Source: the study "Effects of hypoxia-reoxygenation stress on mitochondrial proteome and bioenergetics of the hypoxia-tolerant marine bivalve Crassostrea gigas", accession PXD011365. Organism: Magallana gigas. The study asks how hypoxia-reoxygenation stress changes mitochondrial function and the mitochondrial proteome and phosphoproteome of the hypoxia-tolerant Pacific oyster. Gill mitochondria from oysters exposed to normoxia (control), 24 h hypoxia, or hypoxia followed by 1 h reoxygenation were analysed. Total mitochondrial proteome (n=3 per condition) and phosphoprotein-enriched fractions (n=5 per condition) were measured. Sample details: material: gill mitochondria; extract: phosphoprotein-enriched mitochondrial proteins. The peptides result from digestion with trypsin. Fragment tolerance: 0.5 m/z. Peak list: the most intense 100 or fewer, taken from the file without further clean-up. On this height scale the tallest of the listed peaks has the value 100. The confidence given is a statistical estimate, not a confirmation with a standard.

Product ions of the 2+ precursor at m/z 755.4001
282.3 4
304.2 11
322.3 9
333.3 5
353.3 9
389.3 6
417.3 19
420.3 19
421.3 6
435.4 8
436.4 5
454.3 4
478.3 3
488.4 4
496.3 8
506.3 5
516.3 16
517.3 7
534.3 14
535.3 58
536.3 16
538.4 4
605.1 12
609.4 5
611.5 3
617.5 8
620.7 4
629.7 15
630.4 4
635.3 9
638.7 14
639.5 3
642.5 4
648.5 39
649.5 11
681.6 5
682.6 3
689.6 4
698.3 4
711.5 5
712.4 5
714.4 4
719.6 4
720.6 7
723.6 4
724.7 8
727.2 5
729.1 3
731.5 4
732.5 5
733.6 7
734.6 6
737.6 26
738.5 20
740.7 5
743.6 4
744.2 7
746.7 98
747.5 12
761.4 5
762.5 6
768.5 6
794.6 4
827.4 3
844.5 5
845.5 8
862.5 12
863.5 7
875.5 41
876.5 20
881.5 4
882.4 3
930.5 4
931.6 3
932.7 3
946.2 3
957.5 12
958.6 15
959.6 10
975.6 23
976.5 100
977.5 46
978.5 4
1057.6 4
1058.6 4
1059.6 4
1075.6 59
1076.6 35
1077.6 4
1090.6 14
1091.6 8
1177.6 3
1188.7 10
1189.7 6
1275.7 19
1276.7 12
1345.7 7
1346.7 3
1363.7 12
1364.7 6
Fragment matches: 304.2 (b3-H2O), 322.3 (b3), 333.3 (y2), 417.3 (b4-H2O), 420.3 (y3), 421.3 (y3 isotope), 435.4 (b4), 506.3 (a5), 516.3 (b5-H2O), 534.3 (b5), 535.3 (y4), 536.3 (y4 isotope), 538.4 (y9++), 635.3 (b6), 638.7 (y11++), 648.5 (y5), 649.5 (y5 isotope), 731.5 (b7-H2O), 746.7 (prec-H2O++), 761.4 (y6), 844.5 (b8-H2O), 845.5 (b8-NH3), 862.5 (b8), 863.5 (b8 isotope), 875.5 (y7), 876.5 (y7 isotope), 957.5 (b9-H2O), 958.6 (b9-NH3 or y8-H2O), 975.6 (b9), 976.5 (y8), 977.5 (y8 isotope), 1057.6 (y9-H2O), 1058.6 (y9-NH3), 1075.6 (y9), 1076.6 (y9 isotope), 1090.6 (b10), 1091.6 (b10 isotope), 1177.6 (b11), 1188.7 (y10), 1189.7 (y10 isotope), 1275.7 (y11), 1276.7 (y11 isotope), 1345.7 (b12-H2O), 1363.7 (b12), 1364.7 (b12 isotope)
First choice: AYSIVTNLIDSWK (confident, 99%)
PTMs: none
Calculated monoisotopic mass: 1508.7875 Da
Backbone bonds with an ion: 11 of 12
Stretches of unproven order: A1-Y2